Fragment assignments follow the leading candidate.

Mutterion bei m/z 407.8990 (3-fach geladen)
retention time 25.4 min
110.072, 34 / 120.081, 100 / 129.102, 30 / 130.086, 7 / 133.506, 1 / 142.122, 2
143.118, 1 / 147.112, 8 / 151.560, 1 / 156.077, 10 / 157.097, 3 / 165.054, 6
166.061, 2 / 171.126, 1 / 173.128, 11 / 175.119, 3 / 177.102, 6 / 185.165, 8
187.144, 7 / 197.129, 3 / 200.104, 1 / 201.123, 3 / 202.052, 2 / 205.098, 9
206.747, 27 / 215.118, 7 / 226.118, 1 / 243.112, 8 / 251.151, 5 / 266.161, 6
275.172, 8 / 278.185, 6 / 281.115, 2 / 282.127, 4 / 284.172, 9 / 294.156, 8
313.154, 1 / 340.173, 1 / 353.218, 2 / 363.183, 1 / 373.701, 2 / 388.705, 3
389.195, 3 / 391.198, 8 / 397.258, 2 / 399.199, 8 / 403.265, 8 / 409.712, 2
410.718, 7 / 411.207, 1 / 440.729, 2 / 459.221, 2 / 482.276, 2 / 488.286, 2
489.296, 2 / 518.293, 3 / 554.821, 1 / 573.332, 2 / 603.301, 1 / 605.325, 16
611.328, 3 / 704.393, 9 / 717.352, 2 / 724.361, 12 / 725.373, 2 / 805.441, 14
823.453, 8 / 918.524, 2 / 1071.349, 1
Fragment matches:
- imm(F), 120.081
- y1-H2O, 129.102
- y1-NH3, 130.086
- y1, 147.112
- internal GV, 157.097
- a2, 177.102
- y2-NH3, 201.123
- b2, 205.098
- y3, 275.172
- y4, 403.265
- b5, 518.293
- y6, 605.325
- b7, 704.393
- y8, 805.441
- y9, 918.524
Likeliest peptide: FGVITVSDKGAK
Match confidence: 0.99
Mass error: -1.1 ppm | Bonds covered: 9 of 11 | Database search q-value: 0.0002 | Residues the ladder does not order: F1-G2, G10-A11

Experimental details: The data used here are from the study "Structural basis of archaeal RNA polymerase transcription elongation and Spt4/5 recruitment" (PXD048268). The sample analysed here came from Pyrococcus furiosus. Experimental condition: strain: HisOnly; material: His-tag affinity eluate from cell lysate; genotype: plasmid expressing 6xHis-tag only; treatment: pulldown bait: His-tag only (control); time: 12 hours growth; medium: half-strength SME with yeast extract, peptone, pyruvate; setting: 95 °C, anaerobic. Digested with trypsin. Instrument | Q Exactive HF.